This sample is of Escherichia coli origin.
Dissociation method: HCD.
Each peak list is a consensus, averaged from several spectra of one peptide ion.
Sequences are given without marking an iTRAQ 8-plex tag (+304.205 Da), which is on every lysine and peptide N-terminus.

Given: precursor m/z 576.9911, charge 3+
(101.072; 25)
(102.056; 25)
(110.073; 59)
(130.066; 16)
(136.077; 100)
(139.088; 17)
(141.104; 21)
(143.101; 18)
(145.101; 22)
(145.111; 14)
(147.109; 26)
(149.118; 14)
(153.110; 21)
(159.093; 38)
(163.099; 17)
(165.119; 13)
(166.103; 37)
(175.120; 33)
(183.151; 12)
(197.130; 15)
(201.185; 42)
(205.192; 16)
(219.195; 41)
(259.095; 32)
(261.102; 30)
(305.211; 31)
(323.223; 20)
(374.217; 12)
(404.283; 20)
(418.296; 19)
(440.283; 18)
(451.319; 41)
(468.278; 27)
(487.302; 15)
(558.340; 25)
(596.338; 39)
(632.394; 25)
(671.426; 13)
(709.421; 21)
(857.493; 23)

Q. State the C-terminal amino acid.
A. The residue is arginine (R).

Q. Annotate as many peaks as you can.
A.
y1	175.120
y3	374.217
y4	487.302
y5	558.340
y6	671.426
y8	857.493
b1	468.278
b2	596.338
b3	709.421
a1	440.283
imm Q	101.072
imm E	102.056
imm Y	136.077
whole tag	305.211

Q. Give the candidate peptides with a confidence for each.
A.
1. YQLYGELALAQR (99%)

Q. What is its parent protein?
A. Ribonuclease G (rng, P0A9J0), residues 207 to 218.

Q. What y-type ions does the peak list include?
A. y1, y3, y4, y5, y6 and y8.

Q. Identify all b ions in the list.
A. b1, b2 and b3.

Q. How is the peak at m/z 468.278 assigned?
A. The peak at m/z 468.278 is assigned to b1, which represents the first residue (Y), charge 1+.